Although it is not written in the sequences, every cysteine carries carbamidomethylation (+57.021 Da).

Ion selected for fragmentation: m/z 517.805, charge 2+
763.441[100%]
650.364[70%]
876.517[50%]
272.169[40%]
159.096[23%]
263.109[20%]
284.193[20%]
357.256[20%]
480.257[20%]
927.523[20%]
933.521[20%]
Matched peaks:
| m/z | ion |
|---|---|
| 763.441 | y(6) |
| 650.364 | y(5) |
| 876.517 | y(7) |
| 480.257 | y(3) |
First choice: TGLLGIFWK
Confidence: probable, 85%
Monoisotopic mass: 1033.5961 Da; Share of listed intensity explained: 60%; Backbone bonds with an ion: 4 of 8; Measured neutral mass: 1033.595 Da

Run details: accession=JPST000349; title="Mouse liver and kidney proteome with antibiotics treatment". This one is from Mus musculus. Liver and kidney membrane fractions (crude and plasma membrane), digested and analysed on a TripleTOF 5600 in information-dependent acquisition mode. Protein cleavage by trypsin. Instrument = TripleTOF 5600.